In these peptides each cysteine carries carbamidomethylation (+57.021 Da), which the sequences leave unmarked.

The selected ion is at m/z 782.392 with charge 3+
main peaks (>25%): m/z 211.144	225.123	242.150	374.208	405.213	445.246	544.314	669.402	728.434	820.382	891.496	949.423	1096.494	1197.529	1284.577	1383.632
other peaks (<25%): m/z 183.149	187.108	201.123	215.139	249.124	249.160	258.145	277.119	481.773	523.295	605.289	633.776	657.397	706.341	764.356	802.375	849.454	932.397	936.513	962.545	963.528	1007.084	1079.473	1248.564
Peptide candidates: {"LQYLPLYAVSTFENTNNTEK": "firm"}
Modified residues: none; Calculated monoisotopic mass: 2344.1587 Da; Backbone bonds with an ion: 12 of 19; Source protein: Regulatory protein SIR4 (SIR4, P11978); Protein positions: 881-900; Protein's organism: Saccharomyces cerevisiae; Order taken from the database: L1-Q2, L4-L6, N16-K20
Assigned peaks:
mz,ion
605.289,y5
706.341,y6
820.382,y7
949.423,y8
1096.494,y9
1197.529,y10
1284.577,y11
1383.632,y12
242.150,b2
405.213,b3
728.434,b6
891.496,b7
962.545,b8
258.145,y2-H2O
802.375,y7-H2O
932.397,y8-NH3
1079.473,y9-NH3
633.776,y11-H2O 2+
225.123,b2-NH3
183.149,int LP-CO
187.108,int VS
211.144,int LP
249.124,int TF
277.119,int FE
374.208,int YLP
445.246,int PLYA
544.314,int PLYAV

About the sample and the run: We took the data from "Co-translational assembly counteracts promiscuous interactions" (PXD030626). Sample from Saccharomyces cerevisiae. Recorded for this sample: material: affinity pull-down eluate. Protease used: trypsin. Spectrometer: Orbitrap Fusion Lumos. Processing: isotope clusters collapsed and converted to charge 1; other peaks left as measured.